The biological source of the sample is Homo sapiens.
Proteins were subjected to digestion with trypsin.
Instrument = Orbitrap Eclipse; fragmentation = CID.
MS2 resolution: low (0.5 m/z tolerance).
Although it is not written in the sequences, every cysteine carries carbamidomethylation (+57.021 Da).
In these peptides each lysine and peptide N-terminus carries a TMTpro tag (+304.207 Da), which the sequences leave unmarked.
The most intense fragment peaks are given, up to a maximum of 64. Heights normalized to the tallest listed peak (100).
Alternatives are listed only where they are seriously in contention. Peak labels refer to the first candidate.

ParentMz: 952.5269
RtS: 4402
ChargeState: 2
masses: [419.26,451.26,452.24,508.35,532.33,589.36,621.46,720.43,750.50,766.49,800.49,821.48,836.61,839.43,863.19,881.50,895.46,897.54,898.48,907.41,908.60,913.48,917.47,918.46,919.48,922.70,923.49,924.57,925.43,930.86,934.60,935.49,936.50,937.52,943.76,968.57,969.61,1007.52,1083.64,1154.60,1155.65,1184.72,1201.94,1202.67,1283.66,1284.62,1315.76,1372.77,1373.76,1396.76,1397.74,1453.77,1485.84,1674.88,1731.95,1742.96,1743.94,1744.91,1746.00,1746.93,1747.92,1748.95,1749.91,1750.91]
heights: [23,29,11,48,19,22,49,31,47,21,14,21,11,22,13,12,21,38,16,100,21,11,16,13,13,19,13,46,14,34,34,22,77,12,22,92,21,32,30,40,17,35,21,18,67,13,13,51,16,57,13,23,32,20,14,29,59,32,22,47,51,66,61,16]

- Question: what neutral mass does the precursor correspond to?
  With 1.00728 as the proton mass, (m/z − 1.00728) × 2 = 1903.039 Da.

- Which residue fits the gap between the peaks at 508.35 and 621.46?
  Spacing 113.11 -> leucine or isoleucine (L/I), residue mass 113.08.

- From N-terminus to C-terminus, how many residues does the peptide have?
  Peptide length = 12 residues.

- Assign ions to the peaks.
  451.26 = y1, 508.35 = y2, 621.46 = y3, 750.50 = y4, 897.54 = y5, 968.57 = y6, 1083.64 = y7, 1184.72 = y8, 1315.76 = y9, 1372.77 = y10, 1485.84 = y11, 419.26 = b1, 532.33 = b2, 589.36 = b3, 720.43 = b4, 821.48 = b5, 936.50 = b6, 1007.52 = b7, 1154.60 = b8, 1283.66 = b9, 1396.76 = b10, 1453.77 = b11, 943.76 = precursor-H2O++, 452.24 = y1 M+1, 898.48 = y5 M+1, 937.52 = b6 M+1, 969.61 = y6 M+1, 1155.65 = b8 M+1, 1284.62 = b9 M+1, 1373.76 = y10 M+1, 1397.74 = b10 M+1

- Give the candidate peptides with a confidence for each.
  NLGMTDAFELGK
Estimated probability: 99%

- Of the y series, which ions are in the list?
  y1, y2, y3, y4, y5, y6, y7, y8, y9, y10 and y11.